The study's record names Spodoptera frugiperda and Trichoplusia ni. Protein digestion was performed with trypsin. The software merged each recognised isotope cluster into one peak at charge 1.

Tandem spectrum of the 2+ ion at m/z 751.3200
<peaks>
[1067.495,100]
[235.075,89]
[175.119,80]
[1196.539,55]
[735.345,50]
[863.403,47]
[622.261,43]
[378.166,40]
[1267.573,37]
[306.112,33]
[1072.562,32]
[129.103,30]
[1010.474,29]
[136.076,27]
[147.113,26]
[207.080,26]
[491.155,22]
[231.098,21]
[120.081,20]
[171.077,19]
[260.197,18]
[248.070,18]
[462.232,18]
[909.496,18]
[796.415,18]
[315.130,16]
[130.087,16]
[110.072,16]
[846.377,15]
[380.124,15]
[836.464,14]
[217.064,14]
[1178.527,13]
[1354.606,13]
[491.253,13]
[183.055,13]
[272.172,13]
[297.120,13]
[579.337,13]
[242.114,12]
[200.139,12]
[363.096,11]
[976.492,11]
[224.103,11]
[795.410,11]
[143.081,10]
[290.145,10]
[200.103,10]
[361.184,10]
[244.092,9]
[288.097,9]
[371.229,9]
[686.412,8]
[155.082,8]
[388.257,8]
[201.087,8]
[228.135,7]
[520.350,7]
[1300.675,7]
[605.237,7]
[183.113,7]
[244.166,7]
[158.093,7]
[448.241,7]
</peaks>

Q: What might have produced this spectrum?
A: M(+15.99)SAEGFQLC(+57.02)TADR
Assignment confidence: highly likely, 90%
Other possibilities: none close

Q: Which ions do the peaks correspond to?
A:
120.081  immonium F
158.093  y1-NH3
171.077  b2-CH4SO
175.119  y1
201.087  int(AE)
207.080  a2
217.064  b2-H2O
235.075  b2
242.114  b3-CH4SO
290.145  y2
306.112  b3
361.184  y3
462.232  y4
605.237  y5-NH3
622.261  y5
735.345  y6
846.377  y7-NH3
863.403  y7
1010.474  y8
1067.495  y9
1178.527  y10-H2O
1196.539  y10
1267.573  y11
1354.606  y12

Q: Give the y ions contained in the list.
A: y1, y2, y3, y4, y5, y6, y7, y8, y9, y10, y11 and y12.

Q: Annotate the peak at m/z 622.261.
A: The ion y5 gives the peak at m/z 622.261; it corresponds to the last 5 residues (CTADR), charge 1+.

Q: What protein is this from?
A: Myeloid differentiation primary response protein MyD88 (LOC118266669, A0A9R0D0B0, Spodoptera frugiperda), residues 190 to 202 (shared; other genes: 1).